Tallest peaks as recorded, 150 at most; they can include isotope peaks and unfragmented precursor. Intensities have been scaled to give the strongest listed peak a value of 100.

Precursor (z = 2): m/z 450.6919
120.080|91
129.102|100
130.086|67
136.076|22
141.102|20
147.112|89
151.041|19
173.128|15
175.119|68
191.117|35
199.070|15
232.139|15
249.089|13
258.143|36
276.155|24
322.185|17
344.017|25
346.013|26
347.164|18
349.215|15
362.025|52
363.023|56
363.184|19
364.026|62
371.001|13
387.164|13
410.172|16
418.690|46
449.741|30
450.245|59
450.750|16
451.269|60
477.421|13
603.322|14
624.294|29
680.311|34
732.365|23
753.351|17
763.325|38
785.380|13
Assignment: M(+15.99)ENFSEK
Reliability: confident
Molecular formula: C37H57N9O15S | Precursor error: -0.3 ppm | Bond coverage: 5 of 6 | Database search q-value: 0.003 | Neutral mass: 899.369 Da
Annotated peaks: Imm-F 120.080, y(1)-H2O 129.102, y(1)-NH3 130.086, y(1) 147.112, a(2) 249.089, y(2)-H2O 258.143, y(2) 276.155, y(3) 363.184, precursor-CH4SO²⁺ 418.690, y(5) 624.294, y(6) 753.351

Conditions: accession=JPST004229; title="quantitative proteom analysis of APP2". Material from Arabidopsis thaliana was analysed. Proteins were digested with trypsin. The spectra come from Orbitrap Exploris 480, and fragmentation was by HCD.